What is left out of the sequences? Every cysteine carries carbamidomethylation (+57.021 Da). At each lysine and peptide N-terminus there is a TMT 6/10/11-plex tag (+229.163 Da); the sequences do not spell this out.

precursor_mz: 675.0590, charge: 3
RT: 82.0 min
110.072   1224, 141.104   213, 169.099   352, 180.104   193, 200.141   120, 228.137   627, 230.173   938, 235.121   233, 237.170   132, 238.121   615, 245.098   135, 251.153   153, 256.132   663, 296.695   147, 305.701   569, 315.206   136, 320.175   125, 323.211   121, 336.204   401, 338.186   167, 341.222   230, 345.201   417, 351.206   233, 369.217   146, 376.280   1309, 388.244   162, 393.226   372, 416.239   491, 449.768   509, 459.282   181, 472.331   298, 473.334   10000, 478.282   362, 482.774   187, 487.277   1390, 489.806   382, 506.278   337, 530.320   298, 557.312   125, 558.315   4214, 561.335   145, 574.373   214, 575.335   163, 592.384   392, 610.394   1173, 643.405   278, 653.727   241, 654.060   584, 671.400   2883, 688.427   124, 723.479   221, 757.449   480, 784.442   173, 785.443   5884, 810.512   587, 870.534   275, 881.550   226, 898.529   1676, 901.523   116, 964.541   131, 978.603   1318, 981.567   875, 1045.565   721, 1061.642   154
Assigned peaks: 473.334 y2; 785.443 b6; 558.315 b4; 671.400 b5; 898.529 b7; 487.277 b3; 978.603 y7; 376.280 y1; 110.072 immonium H; 610.394 y3; 230.173 intact tag; 981.567 b8-CH4SO; 1045.565 b8; 256.132 int. PAS; 228.137 int. LN; 238.121 int. PAS-H2O; 810.512 y5; 305.701 y3 2+; 416.239 b2; 757.449 a6; 345.201 b1; 592.384 y3-H2O; 489.806 y7 2+; 169.099 int. PA; 506.278 int. PASIH; 530.320 a4; 643.405 a5; 870.534 a7; 653.727 prec-CH4SO 3+; 235.121 int. HP; 341.222 int. LNL; 881.550 y6; 723.479 y4; 141.104 int. PA-CO; 459.282 a3; 338.186 int. SIH; 388.244 a2; 1061.642 y8-CH4SO; 251.153 int. IH; 369.217 int. PASI; 245.098 int. M[Oxidation]P; 237.170 y2 2+; 320.175 int. SIH-H2O; 200.141 int. LN-CO
Top candidate: DAAALNLM[Oxidation]PASIHPK
Reliability: 0.99
Lower-ranked matches: none close
Modified residues: oxidation on M8
Formula: C84[13C]8H153N21[15N]2O25S
Cleavages seen: 14 of 14
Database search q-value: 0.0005
From protein: Cysteine--tRNA ligase (cysS, B8G1U2)
Location: 100-114
Protein's organism: Desulfitobacterium hafniense
Precursor neutral mass: 2022.155 Da
Residues whose order the peaks leave open: none

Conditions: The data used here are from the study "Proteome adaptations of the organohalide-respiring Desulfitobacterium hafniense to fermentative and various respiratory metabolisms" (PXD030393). The sample is from Desulfitobacterium hafniense DCB-2. Recorded for this sample: strain: DCB-2; material: cells; extract: OFF-Gel peptide fraction; fraction: 09. Digestion was done with trypsin. Fragmentation: HCD; instrument: Orbitrap Fusion Lumos.